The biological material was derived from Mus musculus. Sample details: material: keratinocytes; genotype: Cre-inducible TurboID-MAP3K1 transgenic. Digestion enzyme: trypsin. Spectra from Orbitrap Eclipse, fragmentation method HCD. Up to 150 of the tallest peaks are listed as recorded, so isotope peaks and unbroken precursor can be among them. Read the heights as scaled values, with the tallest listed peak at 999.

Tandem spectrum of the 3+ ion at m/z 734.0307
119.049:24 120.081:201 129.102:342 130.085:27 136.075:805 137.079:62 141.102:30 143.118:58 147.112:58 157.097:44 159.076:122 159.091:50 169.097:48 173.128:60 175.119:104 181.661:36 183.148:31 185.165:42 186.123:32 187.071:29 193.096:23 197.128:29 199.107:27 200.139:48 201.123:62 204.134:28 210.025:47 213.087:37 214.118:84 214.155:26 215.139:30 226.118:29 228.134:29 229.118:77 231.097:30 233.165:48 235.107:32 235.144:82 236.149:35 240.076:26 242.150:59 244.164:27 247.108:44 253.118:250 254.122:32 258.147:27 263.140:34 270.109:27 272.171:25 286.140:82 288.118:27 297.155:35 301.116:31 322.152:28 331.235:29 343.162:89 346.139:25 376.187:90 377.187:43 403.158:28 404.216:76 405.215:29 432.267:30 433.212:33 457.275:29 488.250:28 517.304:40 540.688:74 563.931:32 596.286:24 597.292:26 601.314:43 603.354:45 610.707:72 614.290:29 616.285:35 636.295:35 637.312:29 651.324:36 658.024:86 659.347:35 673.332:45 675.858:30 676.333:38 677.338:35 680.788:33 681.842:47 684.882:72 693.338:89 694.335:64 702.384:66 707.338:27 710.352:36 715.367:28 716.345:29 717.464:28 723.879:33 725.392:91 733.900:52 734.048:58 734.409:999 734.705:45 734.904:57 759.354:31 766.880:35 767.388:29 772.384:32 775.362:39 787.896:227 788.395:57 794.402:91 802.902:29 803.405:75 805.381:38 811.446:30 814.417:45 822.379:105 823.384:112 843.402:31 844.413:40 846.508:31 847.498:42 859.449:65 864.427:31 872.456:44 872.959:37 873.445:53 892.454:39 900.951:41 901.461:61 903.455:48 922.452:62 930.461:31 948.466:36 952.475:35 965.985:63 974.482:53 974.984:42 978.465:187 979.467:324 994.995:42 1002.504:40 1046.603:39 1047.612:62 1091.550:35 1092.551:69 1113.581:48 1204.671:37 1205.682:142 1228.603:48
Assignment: [+57.0215]-VGEFSGANKEKLEASITEYA - 30%
Precursor neutral mass: 2199.070 Da
Explained peaks: imm(F) (120.081), a1 (129.102), imm(Y) (136.075), imm(Y) isotope (137.079), b1 (157.097), a2 (186.123), b2 (214.118), y2-H2O (235.107), y2 (253.118), y2 isotope (254.122), internal-EAS-H2O (270.109), internal-EAS (288.118), b3 (343.162), y5 (596.286), b6-H2O (616.285), b12^2 (659.347), b13^2 (723.879), b15-NH3^2 (794.402), b15^2 (802.902), y15-H2O^2 (803.405), b16^2 (859.449), b17-H2O^2 (900.951), b17-NH3^2 (901.461), b18-NH3^2 (965.985), b18^2 (974.482), b18^2 isotope (974.984), y9-H2O (978.465)